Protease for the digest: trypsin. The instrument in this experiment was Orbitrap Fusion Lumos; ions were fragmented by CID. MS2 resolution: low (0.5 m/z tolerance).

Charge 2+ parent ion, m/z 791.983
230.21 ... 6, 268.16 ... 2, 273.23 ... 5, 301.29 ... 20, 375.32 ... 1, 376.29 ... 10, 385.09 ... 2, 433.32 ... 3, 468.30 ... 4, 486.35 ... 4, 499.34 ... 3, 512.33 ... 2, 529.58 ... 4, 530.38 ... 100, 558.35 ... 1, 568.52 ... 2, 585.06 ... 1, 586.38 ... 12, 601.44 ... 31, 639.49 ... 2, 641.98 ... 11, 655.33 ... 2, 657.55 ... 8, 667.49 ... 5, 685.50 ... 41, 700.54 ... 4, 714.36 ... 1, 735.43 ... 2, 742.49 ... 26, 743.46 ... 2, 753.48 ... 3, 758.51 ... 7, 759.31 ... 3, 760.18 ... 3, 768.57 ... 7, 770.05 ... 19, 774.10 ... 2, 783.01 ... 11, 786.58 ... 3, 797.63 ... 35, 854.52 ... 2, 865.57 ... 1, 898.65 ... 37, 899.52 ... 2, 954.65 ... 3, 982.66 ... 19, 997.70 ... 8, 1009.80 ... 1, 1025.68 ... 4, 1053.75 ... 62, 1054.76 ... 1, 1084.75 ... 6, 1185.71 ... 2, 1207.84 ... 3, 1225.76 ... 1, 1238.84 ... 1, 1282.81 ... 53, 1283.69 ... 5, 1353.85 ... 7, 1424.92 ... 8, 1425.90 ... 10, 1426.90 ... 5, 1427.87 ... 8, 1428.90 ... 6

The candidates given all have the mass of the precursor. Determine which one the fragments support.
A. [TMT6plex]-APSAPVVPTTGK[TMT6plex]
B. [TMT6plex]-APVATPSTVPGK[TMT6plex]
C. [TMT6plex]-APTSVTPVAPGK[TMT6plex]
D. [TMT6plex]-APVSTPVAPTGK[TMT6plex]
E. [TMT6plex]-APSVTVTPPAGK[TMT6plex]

Final answer: C, [TMT6plex]-APTSVTPVAPGK[TMT6plex]. Count of matched b and y ions: 7 for A, 11 for B, 20 for C, 9 for D and 11 for E.

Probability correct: 99%
Explained peaks:
273.23 a1
301.29 b1
376.29 y1
433.32 y2
499.34 b3
530.38 y3
568.52 b4-H2O
586.38 b4
601.44 y4
641.98 y11²⁺
657.55 a5
667.49 b5-H2O
685.50 b5
700.54 y5
758.51 a6
768.57 b6-H2O
783.01 parent-H2O²⁺
786.58 b6
797.63 y6
865.57 b7-H2O
898.65 y7
899.52 y7 iso1
954.65 a8
982.66 b8
997.70 y8
1025.68 a9
1053.75 b9
1054.76 b9 iso1
1084.75 y9
1207.84 b11
1282.81 y11
1283.69 y11 iso1